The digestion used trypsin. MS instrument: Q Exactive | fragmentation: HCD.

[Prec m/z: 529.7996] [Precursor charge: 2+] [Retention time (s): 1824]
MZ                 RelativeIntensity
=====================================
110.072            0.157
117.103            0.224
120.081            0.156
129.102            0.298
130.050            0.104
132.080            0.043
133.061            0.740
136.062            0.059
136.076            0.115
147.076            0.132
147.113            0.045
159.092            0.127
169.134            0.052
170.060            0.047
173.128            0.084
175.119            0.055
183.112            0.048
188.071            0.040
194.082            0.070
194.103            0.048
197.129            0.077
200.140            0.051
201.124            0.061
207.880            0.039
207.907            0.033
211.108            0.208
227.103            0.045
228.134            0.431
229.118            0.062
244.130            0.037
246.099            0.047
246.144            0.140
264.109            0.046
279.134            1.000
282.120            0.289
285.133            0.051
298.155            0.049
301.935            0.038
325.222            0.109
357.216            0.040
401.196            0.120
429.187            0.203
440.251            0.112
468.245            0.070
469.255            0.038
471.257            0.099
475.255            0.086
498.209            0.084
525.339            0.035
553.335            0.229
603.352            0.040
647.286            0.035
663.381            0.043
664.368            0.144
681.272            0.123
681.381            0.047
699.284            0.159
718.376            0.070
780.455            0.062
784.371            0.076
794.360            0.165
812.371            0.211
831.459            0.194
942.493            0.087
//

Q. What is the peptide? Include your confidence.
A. VQLDKPVPY (0.99)

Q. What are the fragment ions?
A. imm(Y) (136.08); a2 (200.14); b2-NH3 (211.11); b2 (228.13); y2 (279.13); int KPV (325.22); int LDK (357.22); int DKPV (440.25); y8-H2O²⁺ (471.26); y4 (475.26); y5 (603.35); b6-H2O (663.38); b6-NH3 (664.37); y6 (718.38); b7 (780.46); y7 (831.46); y8-NH3 (942.49)

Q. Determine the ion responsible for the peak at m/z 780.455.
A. The annotation at m/z 780.455 is b7, which stands for the first 7 residues (VQLDKPV), charge 1+.

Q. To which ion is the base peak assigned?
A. The peak at m/z 279.134 is the ion y2, which here means the last 2 residues (PY), charge 1+.

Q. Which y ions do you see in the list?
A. y2, y4, y5, y6 and y7.